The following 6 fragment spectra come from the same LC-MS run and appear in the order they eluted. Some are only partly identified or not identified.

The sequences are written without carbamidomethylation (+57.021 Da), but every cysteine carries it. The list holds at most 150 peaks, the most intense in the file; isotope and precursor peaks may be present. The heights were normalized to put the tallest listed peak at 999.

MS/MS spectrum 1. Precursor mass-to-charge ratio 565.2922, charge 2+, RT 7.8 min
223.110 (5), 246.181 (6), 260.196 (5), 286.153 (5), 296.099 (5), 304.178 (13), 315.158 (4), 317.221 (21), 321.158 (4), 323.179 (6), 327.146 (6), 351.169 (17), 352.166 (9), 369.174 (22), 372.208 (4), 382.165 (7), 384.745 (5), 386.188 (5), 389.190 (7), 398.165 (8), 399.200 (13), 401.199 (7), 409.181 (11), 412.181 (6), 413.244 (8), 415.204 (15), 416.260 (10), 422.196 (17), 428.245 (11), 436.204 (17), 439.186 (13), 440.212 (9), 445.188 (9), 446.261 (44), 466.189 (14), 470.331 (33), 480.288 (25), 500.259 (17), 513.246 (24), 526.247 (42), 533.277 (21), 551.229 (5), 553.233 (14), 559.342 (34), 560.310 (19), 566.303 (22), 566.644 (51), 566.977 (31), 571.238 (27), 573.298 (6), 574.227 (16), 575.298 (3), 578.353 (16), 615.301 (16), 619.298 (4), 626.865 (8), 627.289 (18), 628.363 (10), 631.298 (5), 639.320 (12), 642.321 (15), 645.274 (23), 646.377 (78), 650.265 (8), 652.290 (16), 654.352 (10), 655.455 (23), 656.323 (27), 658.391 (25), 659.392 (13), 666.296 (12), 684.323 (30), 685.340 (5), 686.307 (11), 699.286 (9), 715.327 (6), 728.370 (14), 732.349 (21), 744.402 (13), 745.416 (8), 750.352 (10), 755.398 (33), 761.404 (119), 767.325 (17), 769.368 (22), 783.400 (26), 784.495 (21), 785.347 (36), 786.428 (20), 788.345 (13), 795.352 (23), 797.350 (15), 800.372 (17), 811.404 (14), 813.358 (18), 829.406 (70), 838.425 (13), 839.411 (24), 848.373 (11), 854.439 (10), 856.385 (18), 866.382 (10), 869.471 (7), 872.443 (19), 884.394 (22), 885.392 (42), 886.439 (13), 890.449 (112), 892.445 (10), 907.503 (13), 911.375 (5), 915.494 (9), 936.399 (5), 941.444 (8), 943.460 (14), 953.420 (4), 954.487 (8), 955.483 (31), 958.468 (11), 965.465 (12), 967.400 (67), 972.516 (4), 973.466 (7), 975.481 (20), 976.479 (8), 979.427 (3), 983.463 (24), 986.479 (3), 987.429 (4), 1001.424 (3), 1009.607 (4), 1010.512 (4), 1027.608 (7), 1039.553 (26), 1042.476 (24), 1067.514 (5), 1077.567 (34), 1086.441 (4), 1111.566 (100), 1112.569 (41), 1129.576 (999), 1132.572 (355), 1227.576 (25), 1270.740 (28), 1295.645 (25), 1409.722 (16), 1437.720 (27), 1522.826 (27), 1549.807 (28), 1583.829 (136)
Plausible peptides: {"[-18.0106]-EKEDSLEAVK": "tentative, 50%"}
Measured neutral mass: 1128.570 Da
Peak assignments: 1129.576 (prec) | 761.404 (y7) | 890.449 (y8) | 646.377 (y6) | 446.261 (y4) | 559.342 (y5) | 684.323 (b6) | 656.323 (a6) | 571.238 (b5) | 983.463 (b9) | 795.352 (b7-H2O) | 369.174 (b3) | 884.394 (b8) | 317.221 (y3) | 872.443 (y8-H2O) | 813.358 (b7) | 351.169 (b3-H2O) | 553.233 (b5-H2O) | 466.189 (b4-H2O) | 666.296 (b6-H2O) | 965.465 (b9-H2O) | 428.245 (y4-H2O) | 628.363 (y6-H2O) | 866.382 (b8-H2O) | 246.181 (y2) | 223.110 (b2-NH3)

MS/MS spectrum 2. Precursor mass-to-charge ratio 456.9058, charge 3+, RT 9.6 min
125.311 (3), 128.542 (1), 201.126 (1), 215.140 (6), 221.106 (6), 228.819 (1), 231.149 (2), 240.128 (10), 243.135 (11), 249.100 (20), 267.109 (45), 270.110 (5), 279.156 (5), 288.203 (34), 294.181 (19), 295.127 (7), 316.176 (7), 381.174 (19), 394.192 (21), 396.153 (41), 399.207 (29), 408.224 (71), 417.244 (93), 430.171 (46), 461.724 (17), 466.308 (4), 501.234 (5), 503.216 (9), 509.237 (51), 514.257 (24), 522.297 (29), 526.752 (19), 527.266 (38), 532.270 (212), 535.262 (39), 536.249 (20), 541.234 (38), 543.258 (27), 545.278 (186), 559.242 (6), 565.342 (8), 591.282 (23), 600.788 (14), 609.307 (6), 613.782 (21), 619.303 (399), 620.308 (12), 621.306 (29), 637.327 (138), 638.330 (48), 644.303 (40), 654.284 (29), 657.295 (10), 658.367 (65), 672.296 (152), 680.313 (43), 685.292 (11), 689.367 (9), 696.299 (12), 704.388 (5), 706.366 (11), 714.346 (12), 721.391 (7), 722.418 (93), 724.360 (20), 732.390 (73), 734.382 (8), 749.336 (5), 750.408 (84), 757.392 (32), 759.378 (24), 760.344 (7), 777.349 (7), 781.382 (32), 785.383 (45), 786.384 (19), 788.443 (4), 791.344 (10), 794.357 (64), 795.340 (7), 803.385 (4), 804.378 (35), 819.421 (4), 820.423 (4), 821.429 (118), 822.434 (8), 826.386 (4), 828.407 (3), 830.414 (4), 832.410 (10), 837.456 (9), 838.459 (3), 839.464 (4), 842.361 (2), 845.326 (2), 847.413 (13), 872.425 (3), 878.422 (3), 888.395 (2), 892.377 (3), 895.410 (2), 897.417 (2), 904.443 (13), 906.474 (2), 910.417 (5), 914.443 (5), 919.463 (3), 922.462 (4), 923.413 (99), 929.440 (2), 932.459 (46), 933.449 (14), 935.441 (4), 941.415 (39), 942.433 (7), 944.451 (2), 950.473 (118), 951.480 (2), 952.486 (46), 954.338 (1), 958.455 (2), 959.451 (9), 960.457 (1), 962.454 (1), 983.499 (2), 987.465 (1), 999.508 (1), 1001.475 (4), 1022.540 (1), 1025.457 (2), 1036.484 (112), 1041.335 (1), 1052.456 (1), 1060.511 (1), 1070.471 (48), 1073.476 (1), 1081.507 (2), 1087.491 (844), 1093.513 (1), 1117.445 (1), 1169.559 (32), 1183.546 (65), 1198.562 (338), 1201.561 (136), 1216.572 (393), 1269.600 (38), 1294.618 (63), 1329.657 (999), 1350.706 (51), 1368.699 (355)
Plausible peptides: {"[-18.0106]-EKKPGDLSDELR": "doubtful, 25%"}
Measured neutral mass: 1367.696 Da
Peak assignments: 619.303 (y5) | 1368.699 (prec) | 532.270 (y4) | 637.327 (b6) | 722.418 (a7) | 417.244 (y3) | 750.408 (b7) | 732.390 (y6) | 638.330 (b6 M+1) | 952.486 (b9) | 288.203 (y2) | 522.297 (b5) | 514.257 (y4-H2O) | 904.443 (y8) | 847.413 (y7) | 620.308 (y5 M+1) | 837.456 (b8) | 1001.475 (y9) | 935.441 (b9-NH3) | 819.421 (b8-H2O) | 820.423 (b8-H2O M+1) | 838.459 (b8 M+1) | 1081.507 (b10)

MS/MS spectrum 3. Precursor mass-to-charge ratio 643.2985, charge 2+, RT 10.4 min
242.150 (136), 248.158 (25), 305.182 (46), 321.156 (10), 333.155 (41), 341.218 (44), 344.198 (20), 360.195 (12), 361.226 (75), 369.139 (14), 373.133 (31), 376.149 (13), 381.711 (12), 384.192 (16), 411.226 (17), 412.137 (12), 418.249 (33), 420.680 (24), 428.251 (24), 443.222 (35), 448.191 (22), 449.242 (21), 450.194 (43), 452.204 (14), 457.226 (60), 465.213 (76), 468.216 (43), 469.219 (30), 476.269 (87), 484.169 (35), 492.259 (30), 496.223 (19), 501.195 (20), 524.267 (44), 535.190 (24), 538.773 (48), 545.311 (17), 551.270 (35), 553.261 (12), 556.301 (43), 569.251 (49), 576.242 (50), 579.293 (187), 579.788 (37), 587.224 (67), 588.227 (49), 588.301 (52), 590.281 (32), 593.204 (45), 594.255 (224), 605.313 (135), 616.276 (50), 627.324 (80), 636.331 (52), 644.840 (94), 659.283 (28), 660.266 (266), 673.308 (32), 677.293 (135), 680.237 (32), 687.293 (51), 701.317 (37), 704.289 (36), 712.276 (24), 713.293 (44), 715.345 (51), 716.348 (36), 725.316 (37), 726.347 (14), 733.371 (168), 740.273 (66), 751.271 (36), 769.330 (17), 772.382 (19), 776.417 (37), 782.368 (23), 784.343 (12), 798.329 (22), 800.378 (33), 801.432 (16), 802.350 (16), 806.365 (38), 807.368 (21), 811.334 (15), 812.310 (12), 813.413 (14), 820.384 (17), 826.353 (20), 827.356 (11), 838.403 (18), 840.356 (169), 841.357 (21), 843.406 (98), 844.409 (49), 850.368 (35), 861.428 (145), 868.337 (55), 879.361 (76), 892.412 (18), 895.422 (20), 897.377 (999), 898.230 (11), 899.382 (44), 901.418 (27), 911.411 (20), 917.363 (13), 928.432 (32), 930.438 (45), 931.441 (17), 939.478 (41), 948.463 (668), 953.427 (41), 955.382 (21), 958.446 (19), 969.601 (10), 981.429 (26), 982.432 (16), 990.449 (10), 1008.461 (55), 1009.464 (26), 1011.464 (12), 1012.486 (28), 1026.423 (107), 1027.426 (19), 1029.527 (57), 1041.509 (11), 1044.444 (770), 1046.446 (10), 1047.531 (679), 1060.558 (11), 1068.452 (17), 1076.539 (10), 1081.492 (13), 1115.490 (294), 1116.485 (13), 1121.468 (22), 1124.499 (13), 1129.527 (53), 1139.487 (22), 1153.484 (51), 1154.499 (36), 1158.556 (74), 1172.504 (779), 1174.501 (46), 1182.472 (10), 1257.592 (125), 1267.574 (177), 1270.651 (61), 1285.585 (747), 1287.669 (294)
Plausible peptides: {"IGAVGYMECSAK": "leaning, 75%"}
Measured neutral mass: 1284.582 Da
Peak assignments: 1172.504 (y11) | 1044.444 (y9) | 1285.585 (prec) | 1115.490 (y10) | 594.255 (y5) | 242.150 (b3) | 465.213 (y4) | 576.242 (y5-H2O) | 305.182 (y3) | 341.218 (b4) | 1121.468 (b11-H2O) | 1139.487 (b11) | 448.191 (y4-NH3) | 1068.452 (b10) | 1116.485 (y10 M+1)

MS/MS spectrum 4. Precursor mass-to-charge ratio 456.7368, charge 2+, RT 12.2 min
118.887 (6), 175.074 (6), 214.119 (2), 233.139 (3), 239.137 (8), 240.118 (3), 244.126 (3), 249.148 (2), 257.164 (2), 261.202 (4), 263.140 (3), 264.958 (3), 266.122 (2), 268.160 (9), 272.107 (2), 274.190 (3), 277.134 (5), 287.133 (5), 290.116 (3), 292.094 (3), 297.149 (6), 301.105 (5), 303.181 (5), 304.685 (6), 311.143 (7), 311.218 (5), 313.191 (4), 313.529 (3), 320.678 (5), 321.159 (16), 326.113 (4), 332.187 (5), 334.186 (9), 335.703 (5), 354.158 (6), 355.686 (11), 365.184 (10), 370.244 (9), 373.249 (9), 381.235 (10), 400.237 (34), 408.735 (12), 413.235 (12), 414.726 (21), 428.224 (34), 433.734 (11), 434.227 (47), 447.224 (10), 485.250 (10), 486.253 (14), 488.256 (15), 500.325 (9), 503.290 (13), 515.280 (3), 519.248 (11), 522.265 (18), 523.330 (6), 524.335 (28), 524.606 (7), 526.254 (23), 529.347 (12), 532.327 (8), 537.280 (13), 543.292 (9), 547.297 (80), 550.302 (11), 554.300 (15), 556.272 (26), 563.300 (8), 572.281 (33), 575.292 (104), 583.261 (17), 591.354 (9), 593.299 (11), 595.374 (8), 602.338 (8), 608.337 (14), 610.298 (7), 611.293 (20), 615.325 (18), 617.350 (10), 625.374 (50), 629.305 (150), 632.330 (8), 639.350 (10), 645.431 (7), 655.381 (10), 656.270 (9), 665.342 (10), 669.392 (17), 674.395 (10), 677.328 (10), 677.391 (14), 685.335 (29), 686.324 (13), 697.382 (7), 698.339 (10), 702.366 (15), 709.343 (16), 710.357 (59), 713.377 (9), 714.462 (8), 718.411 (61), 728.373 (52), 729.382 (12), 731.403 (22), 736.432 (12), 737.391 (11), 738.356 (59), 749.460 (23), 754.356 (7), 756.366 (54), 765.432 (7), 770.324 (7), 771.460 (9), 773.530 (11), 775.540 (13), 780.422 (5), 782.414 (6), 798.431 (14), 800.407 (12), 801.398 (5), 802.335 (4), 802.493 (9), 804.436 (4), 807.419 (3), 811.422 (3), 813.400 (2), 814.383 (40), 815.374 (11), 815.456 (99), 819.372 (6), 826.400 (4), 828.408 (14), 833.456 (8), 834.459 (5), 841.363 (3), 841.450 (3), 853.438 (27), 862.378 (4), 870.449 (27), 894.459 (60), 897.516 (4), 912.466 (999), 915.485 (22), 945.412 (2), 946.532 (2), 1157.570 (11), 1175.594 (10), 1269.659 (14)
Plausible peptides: {"[+27.9949]-RVGSFYR": "leaning, 80%"}
Measured neutral mass: 911.459 Da
Peak assignments: 912.466 (prec) | 629.305 (y5) | 575.292 (b5) | 547.297 (a5) | 738.356 (b6) | 710.357 (y6-H2O) | 728.373 (y6) | 428.224 (b4) | 572.281 (y4) | 611.293 (y5-H2O) | 321.159 (y2-NH3) | 729.382 (y6 M+1) | 355.686 (y6-H2O 2+) | 485.250 (y3)

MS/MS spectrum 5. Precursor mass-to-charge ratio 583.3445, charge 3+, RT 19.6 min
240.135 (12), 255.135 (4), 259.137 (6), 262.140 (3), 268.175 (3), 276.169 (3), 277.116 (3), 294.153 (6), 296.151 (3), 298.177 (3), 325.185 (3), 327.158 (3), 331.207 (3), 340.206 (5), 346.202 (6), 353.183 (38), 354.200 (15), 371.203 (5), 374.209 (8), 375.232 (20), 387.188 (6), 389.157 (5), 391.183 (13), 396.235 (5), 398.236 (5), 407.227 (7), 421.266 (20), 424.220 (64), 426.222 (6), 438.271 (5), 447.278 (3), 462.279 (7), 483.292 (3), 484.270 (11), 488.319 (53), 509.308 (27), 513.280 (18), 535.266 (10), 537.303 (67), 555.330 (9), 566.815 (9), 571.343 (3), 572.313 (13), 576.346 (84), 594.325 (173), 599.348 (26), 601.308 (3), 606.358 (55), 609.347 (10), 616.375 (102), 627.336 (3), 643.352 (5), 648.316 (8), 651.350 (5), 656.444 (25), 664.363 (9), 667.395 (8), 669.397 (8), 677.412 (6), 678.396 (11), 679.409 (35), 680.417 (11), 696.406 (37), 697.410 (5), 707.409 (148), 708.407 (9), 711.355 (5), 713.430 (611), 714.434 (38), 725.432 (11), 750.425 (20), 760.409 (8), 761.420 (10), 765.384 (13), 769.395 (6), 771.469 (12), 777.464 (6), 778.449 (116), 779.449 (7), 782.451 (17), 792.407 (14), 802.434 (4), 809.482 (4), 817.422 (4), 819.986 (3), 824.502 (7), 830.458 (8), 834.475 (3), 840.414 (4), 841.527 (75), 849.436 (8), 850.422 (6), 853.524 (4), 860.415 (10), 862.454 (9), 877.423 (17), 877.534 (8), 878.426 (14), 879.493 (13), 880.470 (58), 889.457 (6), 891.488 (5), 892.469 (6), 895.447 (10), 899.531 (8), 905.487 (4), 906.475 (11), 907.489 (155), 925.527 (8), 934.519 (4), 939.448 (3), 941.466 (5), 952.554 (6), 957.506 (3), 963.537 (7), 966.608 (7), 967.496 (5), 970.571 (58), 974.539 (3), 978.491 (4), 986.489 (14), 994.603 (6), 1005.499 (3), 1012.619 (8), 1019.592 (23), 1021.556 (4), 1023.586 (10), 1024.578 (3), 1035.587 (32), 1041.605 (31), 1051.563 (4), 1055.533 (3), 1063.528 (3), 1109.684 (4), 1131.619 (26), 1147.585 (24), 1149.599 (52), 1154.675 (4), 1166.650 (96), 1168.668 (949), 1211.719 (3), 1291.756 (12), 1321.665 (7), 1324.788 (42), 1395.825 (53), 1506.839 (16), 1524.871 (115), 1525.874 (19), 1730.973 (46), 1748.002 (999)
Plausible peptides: {"QLE[-18.0106]ALGLAEKPQLVTR": "leaning, 80%"}
Measured neutral mass: 1747.012 Da
Peak assignments: 1748.002 (prec) | 713.430 (y6) | 594.325 (b6) | 907.489 (b9) | 707.409 (b7) | 778.449 (b8) | 616.375 (y5) | 841.527 (y7) | 537.303 (b5) | 424.220 (b4) | 970.571 (y8) | 606.358 (y11 2+) | 488.319 (y4) | 1395.825 (y13) | 1324.788 (y12) | 714.434 (y6 M+1) | 353.183 (b3) | 696.406 (y6-NH3) | 679.409 (a7) | 1035.587 (b10) | 1041.605 (y9) | 509.308 (a5) | 599.348 (y5-NH3) | 375.232 (y3) | 421.266 (y7 2+) | 879.493 (a9) | 680.417 (a7 M+1) | 678.396 (b13-H2O 2+) | 761.420 (b8-NH3) | 1023.586 (y9-H2O) | 566.815 (b11 2+) | 708.407 (b7 M+1) | 779.449 (b8 M+1) | 824.502 (y7-NH3) | 259.137 (y2-NH3) | 952.554 (y8-H2O) | 438.271 (internal PQLV) | 697.410 (y6-NH3 M+1) | 1154.675 (y10) | 325.185 (a3) | 1211.719 (y11) | 276.169 (y2)

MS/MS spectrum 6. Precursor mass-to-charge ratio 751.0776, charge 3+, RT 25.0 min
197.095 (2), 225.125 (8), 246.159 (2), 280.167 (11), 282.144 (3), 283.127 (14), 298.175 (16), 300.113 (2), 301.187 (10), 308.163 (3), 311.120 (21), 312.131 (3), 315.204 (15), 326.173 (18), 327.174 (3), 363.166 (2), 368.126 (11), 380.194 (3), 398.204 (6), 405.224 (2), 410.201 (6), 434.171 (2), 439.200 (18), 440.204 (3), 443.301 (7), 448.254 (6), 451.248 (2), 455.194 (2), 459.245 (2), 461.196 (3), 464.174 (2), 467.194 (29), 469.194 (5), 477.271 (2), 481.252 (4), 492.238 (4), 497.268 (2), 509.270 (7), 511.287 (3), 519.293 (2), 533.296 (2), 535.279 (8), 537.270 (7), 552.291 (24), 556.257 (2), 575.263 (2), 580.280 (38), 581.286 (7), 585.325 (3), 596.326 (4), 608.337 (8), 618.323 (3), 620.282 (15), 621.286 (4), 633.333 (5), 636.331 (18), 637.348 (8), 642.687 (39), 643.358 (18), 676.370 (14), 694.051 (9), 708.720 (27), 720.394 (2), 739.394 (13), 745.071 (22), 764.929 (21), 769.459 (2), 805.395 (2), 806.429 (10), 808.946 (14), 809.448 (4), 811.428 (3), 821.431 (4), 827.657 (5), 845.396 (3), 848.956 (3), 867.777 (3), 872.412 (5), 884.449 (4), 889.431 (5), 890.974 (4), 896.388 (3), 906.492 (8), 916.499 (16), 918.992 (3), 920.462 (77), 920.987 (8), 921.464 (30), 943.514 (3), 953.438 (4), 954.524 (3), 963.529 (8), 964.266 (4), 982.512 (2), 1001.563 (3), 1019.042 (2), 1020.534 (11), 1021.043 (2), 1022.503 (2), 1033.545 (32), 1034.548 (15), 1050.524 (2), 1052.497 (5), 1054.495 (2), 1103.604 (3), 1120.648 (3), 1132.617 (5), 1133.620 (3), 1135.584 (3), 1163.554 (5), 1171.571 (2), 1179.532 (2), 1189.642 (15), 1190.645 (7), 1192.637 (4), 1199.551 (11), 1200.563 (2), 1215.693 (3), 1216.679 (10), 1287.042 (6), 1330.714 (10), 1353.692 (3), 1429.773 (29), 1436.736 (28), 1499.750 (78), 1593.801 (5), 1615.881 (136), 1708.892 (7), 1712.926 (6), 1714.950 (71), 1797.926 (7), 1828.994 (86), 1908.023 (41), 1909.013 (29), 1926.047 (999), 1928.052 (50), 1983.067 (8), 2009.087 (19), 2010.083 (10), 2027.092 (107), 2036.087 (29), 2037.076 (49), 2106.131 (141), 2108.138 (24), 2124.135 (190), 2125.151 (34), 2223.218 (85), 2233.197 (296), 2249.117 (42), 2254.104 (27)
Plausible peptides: {"[+27.9949]-VPTPNVSVVDLTCRLEKPAK": "doubtful, 35%"}
Measured neutral mass: 2250.211 Da
Peak assignments: 1926.047 (y17) | 2124.135 (y19) | 2106.131 (y19-H2O) | 1615.881 (y14) | 2027.092 (y18) | 1828.994 (y16) | 1714.950 (y15) | 1908.023 (y17-H2O) | 642.687 (y17 3+) | 2125.151 (y19 M+1) | 1909.013 (y17-H2O M+1) | 1429.773 (y12) | 708.720 (y19 3+) | 745.071 (prec-H2O 3+) | 764.929 (y13 2+) | 2009.087 (y18-H2O) | 326.173 (b3) | 636.331 (b6) | 298.175 (a3) | 315.204 (y3) | 676.370 (y18 3+) | 2010.083 (y18-H2O M+1) | 1330.714 (y11) | 963.529 (y17 2+) | 608.337 (a6) | 225.125 (b2) | 906.492 (y16-NH3 2+) | 509.270 (a5) | 537.270 (b5) | 443.301 (y4) | 398.204 (internal PNVS) | 410.201 (internal PTPN) | 1215.693 (y10) | 1001.563 (y8) | 954.524 (y17-H2O 2+) | 618.323 (b6-H2O) | 308.163 (b3-H2O) | 327.174 (b3 M+1) | 497.268 (internal PNVSV)

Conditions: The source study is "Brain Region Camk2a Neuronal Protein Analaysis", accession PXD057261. Sample origin: Mus musculus. Conditions of this sample: extract: BONCAT-labelled protein enrichment (DBCO beads). Protein digestion was performed with trypsin. Mass spectrometer used: timsTOF Pro.